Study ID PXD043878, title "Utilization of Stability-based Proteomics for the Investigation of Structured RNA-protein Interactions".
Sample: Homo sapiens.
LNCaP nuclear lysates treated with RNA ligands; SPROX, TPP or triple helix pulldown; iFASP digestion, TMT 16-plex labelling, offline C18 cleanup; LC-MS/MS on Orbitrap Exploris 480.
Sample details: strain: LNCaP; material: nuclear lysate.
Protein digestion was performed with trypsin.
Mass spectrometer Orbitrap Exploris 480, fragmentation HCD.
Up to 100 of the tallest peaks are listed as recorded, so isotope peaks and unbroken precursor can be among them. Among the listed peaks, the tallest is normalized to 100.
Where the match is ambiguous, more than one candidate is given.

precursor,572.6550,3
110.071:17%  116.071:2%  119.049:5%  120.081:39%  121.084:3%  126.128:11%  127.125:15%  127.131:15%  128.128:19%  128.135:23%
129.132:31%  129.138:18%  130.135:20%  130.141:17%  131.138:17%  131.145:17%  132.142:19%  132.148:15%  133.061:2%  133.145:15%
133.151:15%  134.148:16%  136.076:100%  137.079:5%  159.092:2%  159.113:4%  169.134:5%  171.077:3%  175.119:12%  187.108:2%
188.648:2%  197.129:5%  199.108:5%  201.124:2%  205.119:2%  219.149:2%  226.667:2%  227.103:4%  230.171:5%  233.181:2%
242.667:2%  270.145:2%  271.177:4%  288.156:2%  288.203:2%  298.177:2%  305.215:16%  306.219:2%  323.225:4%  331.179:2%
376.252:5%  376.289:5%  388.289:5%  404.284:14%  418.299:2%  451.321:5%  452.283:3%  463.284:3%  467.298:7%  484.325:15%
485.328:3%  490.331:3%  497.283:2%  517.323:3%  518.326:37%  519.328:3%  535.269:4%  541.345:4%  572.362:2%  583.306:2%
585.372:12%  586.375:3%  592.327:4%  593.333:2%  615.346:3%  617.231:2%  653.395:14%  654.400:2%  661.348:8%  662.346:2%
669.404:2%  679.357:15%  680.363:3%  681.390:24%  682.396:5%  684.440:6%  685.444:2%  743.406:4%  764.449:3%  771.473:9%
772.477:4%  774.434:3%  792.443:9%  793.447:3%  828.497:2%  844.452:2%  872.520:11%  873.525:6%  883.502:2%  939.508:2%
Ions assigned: y1 +R at 175.119 | y2 +L at 288.203 | y4 +PV at 484.325 | y4^2 at 242.667 | y5 +T at 585.372 | y6 +V at 684.440 | y7 +S at 771.473 | y8 +T at 872.520 | b1 +(tmtpro)-V at 404.284 | b2 +N at 518.326 | b3 +Y at 681.390 | b4 +Y at 844.452 | y2-NH3 at 271.177 | y4-NH3 at 467.298 | a1 at 376.289 | a2 at 490.331 | a3 at 653.395 | internal-SV-CO at 159.113 | internal-PV-CO at 169.134 | internal-SV at 187.108 | internal-PV at 197.129 | internal-TP at 199.108 | internal-VT at 201.124 | internal-TSV-H2O at 270.145 | internal-TSV at 288.156 | internal-VTP at 298.177 | Y immonium at 136.076 | intact tag at 305.215 | reporter ion at 126.128 | reporter ion at 127.125 | reporter ion at 127.131 | reporter ion at 128.128 | reporter ion at 128.135 | reporter ion at 129.132 | reporter ion at 129.138 | reporter ion at 130.135 | reporter ion at 130.141 | reporter ion at 131.138 | reporter ion at 131.145 | reporter ion at 132.142 | reporter ion at 132.148 | reporter ion at 133.145 | reporter ion at 133.151 | reporter ion at 134.148 | Y immonium isotope at 137.079 | intact tag isotope at 306.219 | y4 isotope at 485.328 | b2 isotope at 519.328 | y5 isotope at 586.375 | a3 isotope at 654.400 | b3 isotope at 682.396 | y6 isotope at 685.444 | y7 isotope at 772.477 | y8 isotope at 873.525
Matches: {"(tmtpro)-VNYYTSVTPVLR": "99%"}
Modifications: a TMTpro tag on the N-terminus
Elemental formula: C73[13C]7H127N17[15N]2O22
Calculated monoisotopic mass: 1714.9579 Da
Precursor error: -8.6 ppm
Share of listed intensity explained: 76%
Cleavages seen: 10 of 11
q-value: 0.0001
Protein: Polypyrimidine tract-binding protein 1 (PTBP1, P26599)
Residues: 111-122
Species: Homo sapiens
Measured neutral mass: 1714.943 Da
Order taken from the database: P9-V10